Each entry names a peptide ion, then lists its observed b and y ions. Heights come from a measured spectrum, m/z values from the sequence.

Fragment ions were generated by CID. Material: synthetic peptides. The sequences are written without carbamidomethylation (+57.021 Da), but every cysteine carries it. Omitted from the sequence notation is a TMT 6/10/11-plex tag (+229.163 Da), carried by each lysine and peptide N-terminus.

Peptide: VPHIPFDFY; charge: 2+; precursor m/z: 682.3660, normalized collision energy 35
329.239	46	b1
338.721	6	b4^2
387.247	6	b5^2
426.291	3	b2
444.177	3	y3
460.781	12	b6^2
469.724	2	y7^2
518.295	100	b7^2
563.350	62	b3
591.829	76	b8^2
676.434	37	b4
688.298	28	y5
773.487	1	b5
801.382	14	y6
920.556	3	b6
1035.583	14	b7

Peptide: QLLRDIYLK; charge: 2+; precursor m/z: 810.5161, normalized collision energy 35
358.229	16	b1
376.276	46	y1
428.266	2	b5^2
471.313	15	b2
489.360	26	y2
518.821	2	y6^2
566.340	7	b7^2
575.363	3	y7^2
584.397	14	b3
622.882	6	b8^2
631.905	15	y8^2
652.423	20	y3
740.498	21	b4
765.507	100	y4
855.525	86	b5
880.534	31	y5
968.609	10	b6
1036.635	5	y6
1131.672	19	b7
1149.719	7	y7
1244.756	33	b8
1262.803	19	y8

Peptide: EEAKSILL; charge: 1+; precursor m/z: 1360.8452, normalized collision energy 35
488.255	1	b2
559.292	2	b3
802.560	3	y5
873.597	6	y6
916.550	18	b4
1002.640	10	y7
1003.582	76	b5
1116.667	90	b6
1229.751	100	b7

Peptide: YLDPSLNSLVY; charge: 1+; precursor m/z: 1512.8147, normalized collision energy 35
506.318	5	b2
621.345	92	b3
805.429	6	b5
892.477	11	y8
918.513	11	b6
1032.556	16	b7
1119.588	19	b8
1120.589	2	y10
1232.672	45	b9
1331.741	100	b10

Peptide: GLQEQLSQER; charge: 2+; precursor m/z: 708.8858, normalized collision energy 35
287.192	31	b1
304.162	7	y2
380.701	2	y6^2
400.276	30	b2
432.220	10	y3
519.252	37	y4
528.334	52	b3
632.336	18	y5
657.377	97	b4
760.395	79	y6
785.435	95	b5
889.437	36	y7
898.520	100	b6
985.552	49	b7
1017.496	45	y8
1113.610	31	b8
1130.580	15	y9
1242.653	82	b9

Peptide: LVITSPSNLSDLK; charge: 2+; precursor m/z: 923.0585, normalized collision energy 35
343.254	35	b1
376.276	39	y1
442.323	57	b2
489.360	74	y2
555.407	48	b3
604.387	9	y3
656.454	39	b4
691.419	22	y4
743.486	48	b5
804.503	17	y5
840.539	9	b6
1005.578	9	y7
1041.614	9	b8
1102.631	100	y8
1154.698	13	b9
1189.663	52	y9
1241.730	9	b10
1290.710	74	y10
1356.757	61	b11
1403.794	43	y11
1469.841	13	b12
1502.863	26	y12

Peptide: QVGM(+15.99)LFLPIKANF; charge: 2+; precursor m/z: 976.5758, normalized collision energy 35
358.229	20	b1
457.297	20	b2
514.319	10	b3
661.354	10	b4
708.424	20	y4
748.431	40	y11^2
774.438	20	b5
801.496	30	b10^2
837.015	30	b11^2
894.036	30	b12^2
918.561	100	y6
921.507	30	b6
1031.645	30	y7
1034.591	40	b7
1178.714	20	y8
1291.798	10	y9

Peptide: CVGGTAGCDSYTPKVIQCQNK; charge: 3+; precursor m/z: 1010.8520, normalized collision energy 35
376.276	5	y1
390.201	11	b1
489.269	7	b2
490.319	5	y2
546.291	6	b3
603.312	5	b4
618.377	5	y3
704.360	8	b5
738.442	2	y8^2
775.397	10	b6
778.408	23	y4
786.968	71	y9^2
832.418	8	b7
837.492	19	y10^2
906.466	19	y5
919.024	3	y11^2
956.969	37	b14^2
962.540	100	y12^2
992.449	23	b8
1019.551	15	y6
1020.053	6	y13^2
1063.045	10	b16^2
1100.069	4	y14^2
1107.476	56	b9
1118.619	14	y7
1127.074	14	b17^2
1128.579	9	y15^2
1164.098	3	y16^2
1194.508	8	b10
1207.089	4	b18^2
1214.622	4	y17^2
1243.133	9	y18^2
1271.643	16	y19^2
1321.178	18	y20^2
1328.140	3	b20^2
1357.571	9	b11
1458.619	15	b12
1475.877	2	y8
1572.930	17	y9
1673.977	2	y10